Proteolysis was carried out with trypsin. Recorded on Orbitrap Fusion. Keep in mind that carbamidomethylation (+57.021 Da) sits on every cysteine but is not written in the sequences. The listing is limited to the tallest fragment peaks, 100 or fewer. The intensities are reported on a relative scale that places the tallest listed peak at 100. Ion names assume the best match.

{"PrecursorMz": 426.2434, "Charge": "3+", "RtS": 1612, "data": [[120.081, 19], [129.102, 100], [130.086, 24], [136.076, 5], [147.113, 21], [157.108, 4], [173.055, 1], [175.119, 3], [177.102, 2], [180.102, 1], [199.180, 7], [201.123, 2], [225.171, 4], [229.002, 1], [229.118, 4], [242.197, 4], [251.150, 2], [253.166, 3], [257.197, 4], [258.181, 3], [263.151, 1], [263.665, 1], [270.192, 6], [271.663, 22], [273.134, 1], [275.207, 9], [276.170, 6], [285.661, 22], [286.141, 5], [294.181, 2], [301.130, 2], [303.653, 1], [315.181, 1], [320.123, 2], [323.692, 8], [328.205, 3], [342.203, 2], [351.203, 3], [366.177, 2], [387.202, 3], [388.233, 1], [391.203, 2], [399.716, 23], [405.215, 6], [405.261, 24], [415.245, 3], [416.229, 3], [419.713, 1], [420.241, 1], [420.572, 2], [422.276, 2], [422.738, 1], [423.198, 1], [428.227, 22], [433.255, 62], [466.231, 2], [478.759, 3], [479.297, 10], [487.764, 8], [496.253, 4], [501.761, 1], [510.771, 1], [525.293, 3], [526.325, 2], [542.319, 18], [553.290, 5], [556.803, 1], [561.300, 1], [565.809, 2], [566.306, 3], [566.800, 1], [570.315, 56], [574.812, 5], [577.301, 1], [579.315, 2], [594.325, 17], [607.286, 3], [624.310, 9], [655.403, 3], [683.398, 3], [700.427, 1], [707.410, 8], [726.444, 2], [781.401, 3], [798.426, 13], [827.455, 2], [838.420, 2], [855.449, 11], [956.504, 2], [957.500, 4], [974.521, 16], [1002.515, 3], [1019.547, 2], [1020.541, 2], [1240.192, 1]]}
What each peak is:
ion	m/z
y(1)	147.113
y(2)	275.207
y(3)	422.276
y(4)	479.297
y(5)	594.325
y(6)	707.410
y(7)++	422.738
b(2)	270.192
b(3)	433.255
b(4)	570.315
b(4)++	285.661
b(5)	683.398
b(5)++	342.203
b(6)	798.426
b(6)++	399.716
b(7)	855.449
b(7)++	428.227
b(8)	1002.515
b(8)++	501.761
b(9)++	565.809
y(1)-H2O	129.102
y(1)-NH3	130.086
y(2)-H2O	257.197
y(2)-NH3	258.181
y(5)-NH3	577.301
b(2)-NH3	253.166
b(3)-H2O	415.245
b(3)-NH3	416.229
b(4)-NH3	553.290
b(6)-NH3	781.401
b(6)-NH3++	391.203
b(7)-NH3	838.420
b(7)-NH3++	419.713
b(9)-H2O++	556.803
a(2)	242.197
a(3)	405.261
a(4)	542.319
a(5)	655.403
a(7)	827.455
a(8)	974.521
prec-H2O+++	420.241
prec-NH3+++	420.572
DG internal	173.055
LD-CO internal	201.123
LD internal	229.118
HL internal	251.150
YH-CO internal	273.134
FK internal	276.170
LDG internal	286.141
YH internal	301.130
DGF internal	320.123
HLD internal	366.177
HLDG internal	423.198
imm(F)	120.081
imm(Y)	136.076
b(9)++ 13C	566.306
Best candidate: RLYHLDGFKK
Conf.: 99%
Modified residues: none
Formula: C60H93N17O14
Calculated monoisotopic mass: 1275.7088 Da
Matched intensity: 81%
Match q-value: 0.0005
Stretches of unproven order: R1-L2